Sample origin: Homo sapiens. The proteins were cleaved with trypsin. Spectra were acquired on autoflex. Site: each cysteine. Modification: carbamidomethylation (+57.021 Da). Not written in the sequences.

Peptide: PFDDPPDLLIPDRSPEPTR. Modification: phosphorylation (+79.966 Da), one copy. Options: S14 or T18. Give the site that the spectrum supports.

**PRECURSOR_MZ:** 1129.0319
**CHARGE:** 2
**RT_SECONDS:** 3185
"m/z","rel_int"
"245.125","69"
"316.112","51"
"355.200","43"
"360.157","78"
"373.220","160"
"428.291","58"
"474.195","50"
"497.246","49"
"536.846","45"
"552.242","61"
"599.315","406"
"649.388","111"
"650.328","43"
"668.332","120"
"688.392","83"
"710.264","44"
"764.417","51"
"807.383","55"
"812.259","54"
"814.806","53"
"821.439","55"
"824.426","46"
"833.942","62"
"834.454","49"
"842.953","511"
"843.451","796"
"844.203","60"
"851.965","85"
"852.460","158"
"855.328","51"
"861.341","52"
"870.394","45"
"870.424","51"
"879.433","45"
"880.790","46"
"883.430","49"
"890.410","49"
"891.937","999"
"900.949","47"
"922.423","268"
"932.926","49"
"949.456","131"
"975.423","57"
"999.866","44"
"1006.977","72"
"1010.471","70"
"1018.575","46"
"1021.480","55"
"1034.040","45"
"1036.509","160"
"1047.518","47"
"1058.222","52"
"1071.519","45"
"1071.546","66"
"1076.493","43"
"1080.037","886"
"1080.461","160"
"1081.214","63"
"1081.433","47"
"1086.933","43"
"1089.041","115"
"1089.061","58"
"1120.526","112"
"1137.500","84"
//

The peptide is PFDDPPDLLIPDRS[Phospho]PEPTR, with the modification on S14. When tested against y3 at 373.220 and y5 at 599.315, the placement at S14 holds and the placement at T18 does not.

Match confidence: 99%
Interpreted peaks: y15++ = 891.937, precursor-H3PO4++ = 1080.037, y15-H3PO4++ isotope = 843.451, y15-H3PO4++ = 842.953, y5 = 599.315, y7 = 922.423, y3 = 373.220, y9-H3PO4 = 1036.509, y16++ = 949.456, y6-H3PO4 = 668.332, precursor-NH3++ = 1120.526, int. PPDLLI = 649.388, y12-H3PO4++ = 688.392, b3 = 360.157, y17++ = 1006.977, b9 = 1010.471, b2 = 245.125, y15-NH3++ = 883.430, y7-H3PO4 = 824.426, y18-H2O++ = 1071.519